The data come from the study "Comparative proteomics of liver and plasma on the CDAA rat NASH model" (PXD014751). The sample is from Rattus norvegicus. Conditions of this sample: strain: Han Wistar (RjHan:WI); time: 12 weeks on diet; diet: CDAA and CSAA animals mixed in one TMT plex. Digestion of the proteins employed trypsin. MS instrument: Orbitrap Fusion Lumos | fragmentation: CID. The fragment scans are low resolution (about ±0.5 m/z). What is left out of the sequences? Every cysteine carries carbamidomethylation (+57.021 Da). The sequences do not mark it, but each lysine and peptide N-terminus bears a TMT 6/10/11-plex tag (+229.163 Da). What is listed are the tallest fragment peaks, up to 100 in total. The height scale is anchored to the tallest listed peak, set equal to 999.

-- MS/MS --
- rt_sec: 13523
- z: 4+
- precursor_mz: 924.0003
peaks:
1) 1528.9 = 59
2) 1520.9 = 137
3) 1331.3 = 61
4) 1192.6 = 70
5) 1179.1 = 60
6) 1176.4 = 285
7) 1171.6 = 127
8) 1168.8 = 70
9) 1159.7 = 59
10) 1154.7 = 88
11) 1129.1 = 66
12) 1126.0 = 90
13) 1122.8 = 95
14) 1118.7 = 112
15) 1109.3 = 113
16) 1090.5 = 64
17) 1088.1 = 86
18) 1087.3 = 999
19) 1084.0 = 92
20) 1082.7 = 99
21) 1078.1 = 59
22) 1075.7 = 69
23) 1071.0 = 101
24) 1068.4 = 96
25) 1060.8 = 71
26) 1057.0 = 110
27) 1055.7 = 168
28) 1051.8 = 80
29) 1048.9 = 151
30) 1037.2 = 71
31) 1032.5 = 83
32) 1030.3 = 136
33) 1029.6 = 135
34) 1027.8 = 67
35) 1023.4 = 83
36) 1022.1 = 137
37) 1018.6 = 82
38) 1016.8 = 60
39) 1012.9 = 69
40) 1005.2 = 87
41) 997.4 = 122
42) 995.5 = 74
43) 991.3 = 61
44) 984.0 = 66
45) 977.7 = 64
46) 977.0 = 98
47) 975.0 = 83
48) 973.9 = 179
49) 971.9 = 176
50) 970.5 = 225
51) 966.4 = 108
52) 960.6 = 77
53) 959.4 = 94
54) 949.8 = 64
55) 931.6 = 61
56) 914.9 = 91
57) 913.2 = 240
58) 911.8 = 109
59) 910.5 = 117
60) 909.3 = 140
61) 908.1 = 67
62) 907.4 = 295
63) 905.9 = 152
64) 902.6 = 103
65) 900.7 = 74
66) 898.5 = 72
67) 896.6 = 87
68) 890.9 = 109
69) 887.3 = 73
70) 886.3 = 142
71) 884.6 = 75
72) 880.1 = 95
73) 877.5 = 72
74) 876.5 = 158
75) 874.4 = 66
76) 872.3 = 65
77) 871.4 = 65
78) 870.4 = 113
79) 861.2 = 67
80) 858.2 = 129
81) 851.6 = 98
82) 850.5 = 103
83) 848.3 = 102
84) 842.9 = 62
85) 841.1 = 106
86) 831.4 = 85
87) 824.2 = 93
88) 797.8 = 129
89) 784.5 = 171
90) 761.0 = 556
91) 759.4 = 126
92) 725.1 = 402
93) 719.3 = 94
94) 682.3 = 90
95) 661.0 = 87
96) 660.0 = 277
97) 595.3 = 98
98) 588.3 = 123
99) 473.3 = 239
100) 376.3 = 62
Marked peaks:
y1 376.3
y2 473.3
y3 588.3
y17 3+ 725.1
b5 759.4
b12 2+ 761.0
y12 2+ 850.5
y6 861.2
y7-NH3 or y14 2+ 959.4
b17 2+ 997.4
y17-H2O 2+ 1078.1
y17 2+ 1087.3
y18 2+ 1122.8
b9-H2O 1171.6
b18 2+ 1176.4
y19-H2O 2+ 1179.1
b12 1520.9
Ranking: {"YPVAVSTLEEMAPGTAFKPVIGDSSVDPK": "almost certain"}
PTMs: only the fixed ones | Calculated monoisotopic mass: 3691.9991 Da | Error: -7.3 ppm | Matched intensity: 30% | Bond coverage: 9 of 28 | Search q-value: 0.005 | Protein match: 2-oxoadipate dehydrogenase complex component E1 (Dhtkd1, Q4KLP0) | Stretches of unproven order: Y1-V5, S6-M11, P13-F17, P19-D23, S24-V26